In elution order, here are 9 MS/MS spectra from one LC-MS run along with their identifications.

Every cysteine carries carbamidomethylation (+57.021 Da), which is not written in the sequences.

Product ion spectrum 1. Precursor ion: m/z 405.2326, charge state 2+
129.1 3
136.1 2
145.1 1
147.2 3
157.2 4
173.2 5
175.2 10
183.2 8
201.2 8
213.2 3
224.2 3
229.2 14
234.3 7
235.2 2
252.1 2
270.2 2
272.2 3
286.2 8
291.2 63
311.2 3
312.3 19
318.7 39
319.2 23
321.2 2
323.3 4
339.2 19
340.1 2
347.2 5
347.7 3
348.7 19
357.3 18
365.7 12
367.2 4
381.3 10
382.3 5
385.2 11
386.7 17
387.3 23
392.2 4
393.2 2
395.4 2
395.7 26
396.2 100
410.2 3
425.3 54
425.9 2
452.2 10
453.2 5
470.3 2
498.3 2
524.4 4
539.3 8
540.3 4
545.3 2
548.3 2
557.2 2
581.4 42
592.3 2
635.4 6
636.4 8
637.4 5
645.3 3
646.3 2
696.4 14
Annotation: y1-H2O 157.2, y1 175.2, a2 201.2, b2 229.2, b3 286.2, y5²⁺ 291.2, y2 312.3, y6²⁺ 348.7, a4 357.3, b4-H2O 367.2, b4 385.2, precursor-H2O²⁺ 396.2, y3 425.3, b5 498.3, y4 524.4, y5 581.4, b6 635.4, y6 696.4
Assignment: LDGVLHR (99%)
Bond coverage: 6 of 6

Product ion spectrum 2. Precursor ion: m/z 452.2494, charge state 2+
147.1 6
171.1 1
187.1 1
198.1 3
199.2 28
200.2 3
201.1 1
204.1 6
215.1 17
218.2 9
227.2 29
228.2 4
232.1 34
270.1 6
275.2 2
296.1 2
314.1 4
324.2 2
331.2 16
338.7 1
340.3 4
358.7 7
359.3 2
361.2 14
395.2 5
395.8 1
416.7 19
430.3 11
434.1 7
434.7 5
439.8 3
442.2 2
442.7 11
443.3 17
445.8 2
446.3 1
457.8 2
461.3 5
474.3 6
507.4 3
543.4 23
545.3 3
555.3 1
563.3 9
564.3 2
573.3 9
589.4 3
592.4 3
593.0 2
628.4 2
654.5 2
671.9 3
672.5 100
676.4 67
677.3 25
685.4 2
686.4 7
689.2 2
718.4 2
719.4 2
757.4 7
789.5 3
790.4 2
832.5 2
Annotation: y1 147.1, a2 204.1, b2-NH3 215.1, y2 218.2, b2 232.1, y3-NH3 314.1, y3 331.2, b3 361.2, y7²⁺ 416.7, y4 430.3, precursor-H2O²⁺ 443.3, b4 474.3, y5 543.4, a5 545.3, b5 573.3, y6 672.5, b6 686.4, b7 757.4, y7 832.5
Assignment: ACELVLAK (99%)
Bond coverage: 7 of 7

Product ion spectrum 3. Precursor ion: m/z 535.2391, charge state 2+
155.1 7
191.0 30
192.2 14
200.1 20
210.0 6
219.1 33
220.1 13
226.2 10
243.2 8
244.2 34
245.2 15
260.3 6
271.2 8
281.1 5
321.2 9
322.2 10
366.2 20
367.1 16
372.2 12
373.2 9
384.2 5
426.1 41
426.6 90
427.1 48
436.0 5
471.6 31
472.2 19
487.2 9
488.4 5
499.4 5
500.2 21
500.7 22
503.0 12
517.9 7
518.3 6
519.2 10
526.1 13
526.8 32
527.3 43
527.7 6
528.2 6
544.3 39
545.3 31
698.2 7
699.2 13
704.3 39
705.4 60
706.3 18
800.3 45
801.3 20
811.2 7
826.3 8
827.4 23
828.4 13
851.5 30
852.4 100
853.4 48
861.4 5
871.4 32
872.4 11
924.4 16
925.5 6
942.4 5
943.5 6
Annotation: a2 191.0, b2 219.1, y2-H2O 226.2, y2 244.2, b3 366.2, y3 372.2, y7²⁺ 426.6, y4 487.2, y8²⁺ 500.2, y5 544.3, b6 698.2, y6 704.3, b7 826.3, y7 851.5
Assignment: AFFCGDQPK (99%)
Bond coverage: 7 of 8

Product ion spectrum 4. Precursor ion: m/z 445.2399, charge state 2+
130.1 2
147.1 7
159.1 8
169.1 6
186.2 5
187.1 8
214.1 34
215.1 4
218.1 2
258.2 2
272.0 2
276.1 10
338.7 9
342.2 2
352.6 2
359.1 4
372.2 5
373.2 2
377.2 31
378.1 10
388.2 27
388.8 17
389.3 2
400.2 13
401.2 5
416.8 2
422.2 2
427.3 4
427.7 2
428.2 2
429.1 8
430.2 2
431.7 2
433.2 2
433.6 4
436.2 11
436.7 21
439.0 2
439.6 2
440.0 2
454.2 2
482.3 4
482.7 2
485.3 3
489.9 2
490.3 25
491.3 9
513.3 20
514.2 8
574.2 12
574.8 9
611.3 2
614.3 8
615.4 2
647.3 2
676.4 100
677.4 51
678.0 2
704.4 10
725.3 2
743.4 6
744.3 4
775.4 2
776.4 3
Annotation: y1 147.1, Imm-W 159.1, a3 186.2, b3 214.1, y2-H2O 258.2, y2 276.1, y5²⁺ 338.7, y3-H2O 359.1, a4 372.2, y3 377.2, y3+i 378.1, y6²⁺ 388.2, b4 400.2, b4+i 401.2, y7²⁺ 416.8, precursor-H2O²⁺ 436.2, a5 485.3, y4 490.3, y4+i 491.3, b5 513.3, b5+i 514.2, b6 614.3, b6+i 615.4, y5 676.4, y5+i 677.4, b7 743.4, b7+i 744.3, y6 775.4
Assignment: GGVWLTEK (99%)
Bond coverage: 7 of 7

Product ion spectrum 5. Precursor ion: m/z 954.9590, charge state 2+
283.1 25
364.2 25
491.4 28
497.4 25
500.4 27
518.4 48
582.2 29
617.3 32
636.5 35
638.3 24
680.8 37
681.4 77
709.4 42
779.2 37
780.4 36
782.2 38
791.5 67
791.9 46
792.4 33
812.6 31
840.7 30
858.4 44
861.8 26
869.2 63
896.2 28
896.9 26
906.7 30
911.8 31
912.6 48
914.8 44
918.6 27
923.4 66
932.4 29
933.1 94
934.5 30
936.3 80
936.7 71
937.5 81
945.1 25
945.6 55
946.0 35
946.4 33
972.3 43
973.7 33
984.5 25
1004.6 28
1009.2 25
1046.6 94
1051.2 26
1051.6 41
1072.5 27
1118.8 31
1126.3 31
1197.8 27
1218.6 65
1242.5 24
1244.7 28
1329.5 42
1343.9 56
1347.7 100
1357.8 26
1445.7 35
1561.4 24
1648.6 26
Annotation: y8 858.4, y9 945.6, precursor-H2O²⁺ 946.0, y10 1046.6, b10 1051.6, y12 1218.6, b12-H2O 1244.7, y13 1347.7, b13-H2O 1357.8, y16 1648.6
Assignment: LM[+15.9949]STIEGDTSPNLSATQK (90%)
Bond coverage: 6 of 17

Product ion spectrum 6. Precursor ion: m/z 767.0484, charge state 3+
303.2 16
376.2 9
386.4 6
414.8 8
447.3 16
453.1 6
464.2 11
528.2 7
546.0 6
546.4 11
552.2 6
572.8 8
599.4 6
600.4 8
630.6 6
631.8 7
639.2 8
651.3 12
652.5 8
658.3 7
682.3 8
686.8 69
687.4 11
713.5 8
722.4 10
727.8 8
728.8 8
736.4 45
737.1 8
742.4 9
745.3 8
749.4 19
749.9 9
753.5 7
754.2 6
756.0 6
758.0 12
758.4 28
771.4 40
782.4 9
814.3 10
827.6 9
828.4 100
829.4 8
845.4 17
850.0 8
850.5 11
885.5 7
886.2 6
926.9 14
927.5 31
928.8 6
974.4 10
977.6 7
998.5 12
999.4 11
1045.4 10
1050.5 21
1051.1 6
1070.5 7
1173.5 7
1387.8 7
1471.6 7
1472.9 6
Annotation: b4 303.2, y3 376.2, y7²⁺ 386.4, y8²⁺ 414.8, y4 447.3, y5 546.4, b14²⁺ 651.3, b9 682.3, b15²⁺ 686.8, y14²⁺ or b16-H2O²⁺ 727.8, b16²⁺ 736.4, b17-H2O²⁺ 756.0, y7 771.4, y8 828.4, y8+i 829.4, b10 845.4, b20²⁺ 926.9, y9 927.5, y10 998.5, b12 1045.4, b13 1173.5
Assignment: ASGSPGPGAYSLQQAVGPQVASNR (99%)
Bond coverage: 12 of 23

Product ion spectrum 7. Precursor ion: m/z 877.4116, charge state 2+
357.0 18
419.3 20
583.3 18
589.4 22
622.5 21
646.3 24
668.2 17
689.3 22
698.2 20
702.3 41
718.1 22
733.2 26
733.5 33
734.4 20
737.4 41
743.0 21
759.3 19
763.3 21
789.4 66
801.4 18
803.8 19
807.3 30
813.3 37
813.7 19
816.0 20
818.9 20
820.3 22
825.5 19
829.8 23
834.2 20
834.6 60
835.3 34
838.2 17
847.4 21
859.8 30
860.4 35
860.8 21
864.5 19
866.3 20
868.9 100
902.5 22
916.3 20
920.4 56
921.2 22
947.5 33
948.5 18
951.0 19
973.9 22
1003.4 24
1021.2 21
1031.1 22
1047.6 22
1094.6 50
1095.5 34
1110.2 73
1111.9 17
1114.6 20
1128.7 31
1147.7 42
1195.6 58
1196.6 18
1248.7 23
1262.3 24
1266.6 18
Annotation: y3 419.3, y5 646.3, y6 733.2, b8 807.3, precursor-H2O²⁺ 868.9, b9-H2O 902.5, b9 920.4, y8 947.5, y8+i 948.5, b10-H2O 1003.4, y9 1094.6, y9+i 1095.5, y10 1195.6, y10+i 1196.6, y11 1266.6
Assignment: TDAEAATFLTSNIDER (99%)
Bond coverage: 8 of 15

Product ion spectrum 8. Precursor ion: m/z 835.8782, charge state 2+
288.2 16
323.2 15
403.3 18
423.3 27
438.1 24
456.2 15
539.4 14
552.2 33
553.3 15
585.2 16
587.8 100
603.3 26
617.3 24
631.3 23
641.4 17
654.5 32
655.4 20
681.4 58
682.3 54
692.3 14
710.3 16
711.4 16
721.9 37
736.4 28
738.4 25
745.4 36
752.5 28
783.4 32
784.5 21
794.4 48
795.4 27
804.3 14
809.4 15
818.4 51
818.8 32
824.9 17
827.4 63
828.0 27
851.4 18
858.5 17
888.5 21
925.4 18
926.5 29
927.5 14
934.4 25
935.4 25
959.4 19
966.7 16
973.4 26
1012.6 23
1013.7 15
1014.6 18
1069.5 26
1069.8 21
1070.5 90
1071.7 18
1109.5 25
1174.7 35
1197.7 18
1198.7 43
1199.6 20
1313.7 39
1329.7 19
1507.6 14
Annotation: y3 423.3, b5-H2O 456.2, y4 552.2, y4+i 553.3, b6-NH3 585.2, a7 631.3, y5 681.4, y6 794.4, y6+i 795.4, y7 925.4, b10-NH3 973.4, y8 1012.6, y8+i 1013.7, y9 1069.5, y10 1197.7, b14-NH3 1507.6
Assignment: EAGTDQGSMIEEYIK (99%)
Bond coverage: 8 of 14

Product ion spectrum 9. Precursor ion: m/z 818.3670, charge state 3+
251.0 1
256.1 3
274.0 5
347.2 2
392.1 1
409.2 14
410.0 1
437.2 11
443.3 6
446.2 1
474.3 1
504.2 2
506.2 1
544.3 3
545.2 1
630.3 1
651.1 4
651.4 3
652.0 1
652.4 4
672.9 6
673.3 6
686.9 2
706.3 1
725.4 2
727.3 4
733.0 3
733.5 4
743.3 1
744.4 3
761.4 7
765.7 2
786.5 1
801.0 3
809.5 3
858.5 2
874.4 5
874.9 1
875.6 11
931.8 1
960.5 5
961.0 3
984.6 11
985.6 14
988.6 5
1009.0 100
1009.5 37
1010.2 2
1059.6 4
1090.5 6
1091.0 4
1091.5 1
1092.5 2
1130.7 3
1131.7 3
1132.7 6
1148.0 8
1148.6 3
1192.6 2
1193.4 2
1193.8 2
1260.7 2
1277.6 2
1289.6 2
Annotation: b3-H2O 256.1, b3 274.0, a4 409.2, b4 437.2, b14-H2O²⁺ 733.0, y12²⁺ 744.4, y13²⁺ 801.0, y14²⁺ 874.4, b16-H2O²⁺ 875.6, y16²⁺ 960.5, y17²⁺ 1009.0, y18²⁺ 1090.5, y19²⁺ 1148.0
Assignment: ASDYPGDFIDETGNERPDWLR (99%)
Bond coverage: 7 of 20

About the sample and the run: The sample material stems from Prymnesium parvum. Bottom-up label-free proteomics of the haptophyte alga Prymnesium parvum strain 12B1, aimed at finding tryptic peptides that confirm expression of the putative giant PKZILLA polyketide synthase proteins. One cell pellet was digested and injected three times as technical replicates. Conditions of this sample: strain: 12B1; material: lyophilized cell pellet; extract: tryptic peptides (urea/SDS lysate). Peptides were generated by digestion with trypsin. Acquired on Orbitrap Fusion with CID. Fragment m/z values are accurate only to about 0.5.